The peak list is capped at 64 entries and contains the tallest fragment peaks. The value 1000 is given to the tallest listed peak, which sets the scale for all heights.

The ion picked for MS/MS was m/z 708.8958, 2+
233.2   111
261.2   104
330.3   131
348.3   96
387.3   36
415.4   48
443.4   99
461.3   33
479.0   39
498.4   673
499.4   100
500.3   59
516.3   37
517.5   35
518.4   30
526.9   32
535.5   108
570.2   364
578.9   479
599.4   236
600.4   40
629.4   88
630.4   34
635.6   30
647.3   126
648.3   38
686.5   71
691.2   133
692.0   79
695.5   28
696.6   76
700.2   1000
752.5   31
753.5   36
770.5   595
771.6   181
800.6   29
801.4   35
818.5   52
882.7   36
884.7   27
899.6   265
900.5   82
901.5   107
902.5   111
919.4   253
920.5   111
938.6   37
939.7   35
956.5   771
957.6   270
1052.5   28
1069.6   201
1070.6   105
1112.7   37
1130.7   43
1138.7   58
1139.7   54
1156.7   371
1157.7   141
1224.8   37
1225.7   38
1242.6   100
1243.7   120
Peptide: FISLGEGNTPLIR
Confidence: 99%
Other possibilities: nothing close
Chemical formula: C64H105N17O19; Calculated mass: 1415.7773 Da; Precursor error: -0.2 ppm; Explained intensity: 86%; Cleavages seen: 9 of 12
Assigned peaks:
y4 498.4
y5 599.4
y7 770.5
y8 899.6
y9 956.5
y9 2+ 479.0
y10 1069.6
y10 2+ 535.5
y11 1156.7
y11 2+ 578.9
y12 2+ 635.6
b2 261.2
b3 348.3
b4 461.3
b6 647.3
b8 818.5
b9 919.4
b12 1242.6
y6-H2O 695.5
y7-H2O 752.5
y7-NH3 753.5
y9-H2O 938.6
y10-NH3 1052.5
y11-H2O 1138.7
b3-H2O 330.3
b4-H2O 443.4
b6-H2O 629.4
b7-H2O 686.5
b8-H2O 800.6
b8-NH3 801.4
b9-H2O 901.5
b9-NH3 902.5
b11-NH3 1112.7
b12-H2O 1224.8
b12-NH3 1225.7
a2 233.2
p-H2O 2+ 700.2
y4 M+1 499.4
y5 M+1 600.4
b6-H2O M+1 630.4
b6 M+1 648.3
y7 M+1 771.6
y8 M+1 900.5
b9 M+1 920.5
y9 M+1 957.6
y10 M+1 1070.6
y11 M+1 1157.7

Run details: Species listed for the study: Bathymodiolus thermophilus and Bathymodiolus azoricus. Sample details: material: gill tissue. The protease used was trypsin. The fragment scans are low resolution (about ±0.5 m/z).